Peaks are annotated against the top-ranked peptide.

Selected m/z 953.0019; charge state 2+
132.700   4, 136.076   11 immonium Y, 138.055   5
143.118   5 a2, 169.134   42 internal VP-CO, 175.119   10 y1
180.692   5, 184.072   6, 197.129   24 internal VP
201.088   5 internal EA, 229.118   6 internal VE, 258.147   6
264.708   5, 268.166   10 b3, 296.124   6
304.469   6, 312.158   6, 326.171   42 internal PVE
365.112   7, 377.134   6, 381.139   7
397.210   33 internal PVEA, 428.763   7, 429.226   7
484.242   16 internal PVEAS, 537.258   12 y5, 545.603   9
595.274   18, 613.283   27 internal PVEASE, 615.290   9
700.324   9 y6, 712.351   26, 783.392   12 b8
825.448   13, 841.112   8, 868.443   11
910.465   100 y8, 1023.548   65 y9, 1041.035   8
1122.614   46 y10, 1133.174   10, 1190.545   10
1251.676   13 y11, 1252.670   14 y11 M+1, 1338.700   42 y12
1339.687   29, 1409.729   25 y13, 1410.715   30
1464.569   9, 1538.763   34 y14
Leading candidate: AVPVEASEVLPIYSTSSR, almost certain, 99%
Formula: C84H137N21O29
Theoretical neutral mass: 1903.9891 Da
Intensity explained: 69%
Backbone bonds with an ion: 11 of 17

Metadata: Protease used: trypsin. Fragmentation by HCD.